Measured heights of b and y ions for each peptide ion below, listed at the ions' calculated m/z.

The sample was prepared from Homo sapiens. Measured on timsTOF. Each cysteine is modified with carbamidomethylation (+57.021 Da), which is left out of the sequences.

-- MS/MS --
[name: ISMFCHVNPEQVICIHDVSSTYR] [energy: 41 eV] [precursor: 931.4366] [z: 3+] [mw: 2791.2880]
  479.2323;92 "b4"
  482.7278;97 "y8^2"
  608.2679;29 "b10^2"
  619.2852;100 "y10^2"
  672.2972;75 "b11^2"
  675.8271;52 "y11^2"
  712.3624;71 "y6"
  721.8314;55 "b12^2"
  725.3614;43 "y12^2"
  776.3218;69 "b6"
  789.3907;70 "y13^2"
  827.3893;45 "y7"
  875.3903;49 "b7"
  902.4384;34 "y15^2"
  959.4598;73 "y16^2"
  964.4483;42 "y8"
  983.4603;44 "b16^2"
  989.4332;7 "b8"
  1008.9940;48 "y17^2"
  1077.5234;27 "y18^2"
  1077.5323;41 "y9"

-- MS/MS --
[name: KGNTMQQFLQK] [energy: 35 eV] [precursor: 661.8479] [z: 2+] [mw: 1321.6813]
  388.2554;26 "y3"
  401.2143;46 "b4"
  532.2548;24 "b5"
  535.3239;39 "y4"
  660.3134;35 "b6"
  663.3824;56 "y5"
  788.3719;42 "b7"
  791.4410;11 "y6"
  922.4815;100 "y7"
  935.4404;28 "b8"
  1023.5292;31 "y8"
  1048.5244;28 "b9"
  1137.5721;18 "y9"
  1176.5830;11 "b10"
  1194.5936;10 "y10"

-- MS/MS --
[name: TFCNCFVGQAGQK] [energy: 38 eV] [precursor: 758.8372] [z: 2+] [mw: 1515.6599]
  249.1234;33 "b2"
  332.1928;26 "y3"
  403.2299;45 "y4"
  409.1540;33 "b3"
  523.1970;100 "b4"
  531.2885;44 "y5"
  588.3100;72 "y6"
  683.2276;24 "b5"
  687.3784;38 "y7"
  830.2960;24 "b6"
  834.4468;23 "y8"
  994.4775;25 "y9"
  1108.5204;19 "y10"
  1114.4445;10 "b9"
  1268.5510;41 "y11"

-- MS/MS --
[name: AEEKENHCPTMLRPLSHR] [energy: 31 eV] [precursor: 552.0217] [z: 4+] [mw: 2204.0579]
  399.2099;37 "y3"
  505.2898;48 "y8^2"
  555.8137;57 "y9^2"
  604.3400;78 "y10^2"
  609.3467;30 "y5"
  684.3553;100 "y11^2"
  701.3101;48 "b6"
  752.8848;38 "y12^2"
  838.3690;14 "b7"
  874.4276;48 "y14^2"

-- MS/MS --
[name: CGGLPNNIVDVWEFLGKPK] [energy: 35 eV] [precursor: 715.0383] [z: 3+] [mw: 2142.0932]
  275.0808;51 "b3"
  372.2605;53 "y3"
  429.2820;71 "y4"
  485.2177;8 "b5"
  599.2606;91 "b6"
  689.4344;78 "y6"
  713.3035;100 "b7"
  818.4771;69 "y7"
  826.3876;36 "b8"
  878.4750;73 "y15^2"
  925.4560;31 "b9"
  1004.5564;20 "y8"
  1103.6248;19 "y9"
  1218.6517;36 "y10"
  1317.7201;26 "y11"

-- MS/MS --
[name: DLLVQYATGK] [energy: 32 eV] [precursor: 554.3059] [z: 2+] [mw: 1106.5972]
  204.1343;40 "y2"
  229.1183;39 "b2"
  305.1819;45 "y3"
  342.2024;27 "b3"
  376.2191;27 "y4"
  441.2708;32 "b4"
  539.2824;36 "y5"
  667.3409;100 "y6"
  766.4094;89 "y7"
  879.4935;44 "y8"
  992.5775;32 "y9"

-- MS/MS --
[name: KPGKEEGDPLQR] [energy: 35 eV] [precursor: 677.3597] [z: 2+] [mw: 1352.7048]
  513.3143;56 "y4"
  628.3413;100 "y5"
  669.3566;91 "b6"
  814.4053;67 "y7"
  841.4050;75 "b8"
  1179.6005;38 "b11"
  1225.6172;18 "y11"

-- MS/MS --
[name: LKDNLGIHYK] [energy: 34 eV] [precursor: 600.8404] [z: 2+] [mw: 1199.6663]
  310.1761;75 "y2"
  447.2350;100 "y3"
  560.3191;15 "y4"
  584.3402;33 "b5"
  617.3406;62 "y5"
  754.4457;23 "b7"
  844.4676;28 "y7"
  891.5047;60 "b8"
  959.4945;63 "y8"
  1054.5680;21 "b9"